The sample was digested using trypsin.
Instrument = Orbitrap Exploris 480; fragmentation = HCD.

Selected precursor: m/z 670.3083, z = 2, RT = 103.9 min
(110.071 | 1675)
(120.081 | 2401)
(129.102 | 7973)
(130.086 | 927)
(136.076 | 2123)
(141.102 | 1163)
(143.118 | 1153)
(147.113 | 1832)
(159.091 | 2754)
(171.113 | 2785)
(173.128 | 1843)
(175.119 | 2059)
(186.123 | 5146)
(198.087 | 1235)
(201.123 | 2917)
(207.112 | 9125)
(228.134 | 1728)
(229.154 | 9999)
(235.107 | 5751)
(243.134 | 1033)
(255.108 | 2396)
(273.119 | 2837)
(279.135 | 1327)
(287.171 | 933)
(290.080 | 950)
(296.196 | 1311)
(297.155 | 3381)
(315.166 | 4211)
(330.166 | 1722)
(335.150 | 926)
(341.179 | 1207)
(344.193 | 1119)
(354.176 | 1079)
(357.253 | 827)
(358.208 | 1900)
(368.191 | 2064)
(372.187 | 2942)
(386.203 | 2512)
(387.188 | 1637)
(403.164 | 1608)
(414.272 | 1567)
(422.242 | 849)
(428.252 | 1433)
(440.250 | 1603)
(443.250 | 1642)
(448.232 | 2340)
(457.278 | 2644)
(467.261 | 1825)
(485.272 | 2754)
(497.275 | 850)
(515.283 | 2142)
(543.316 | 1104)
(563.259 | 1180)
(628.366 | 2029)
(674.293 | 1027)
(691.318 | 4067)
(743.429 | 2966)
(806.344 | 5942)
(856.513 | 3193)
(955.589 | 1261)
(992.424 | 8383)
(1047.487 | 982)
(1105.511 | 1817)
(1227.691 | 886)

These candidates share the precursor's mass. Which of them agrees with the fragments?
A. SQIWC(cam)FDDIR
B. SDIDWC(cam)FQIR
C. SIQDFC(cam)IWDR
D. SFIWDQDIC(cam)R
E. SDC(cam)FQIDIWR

D
b and y ions matched: 1 for A, 1 for B, 2 for C, 9 for D and 1 for E.

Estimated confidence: firm
Peak identities:
120.081  F immonium
159.091  W immonium
175.119  y1+
207.112  a2+
235.107  b2+
335.150  y2+
448.232  y3+
563.259  y4+
674.293  y5-NH3+
691.318  y5+
806.344  y6+
992.424  y7+
1105.511  y8+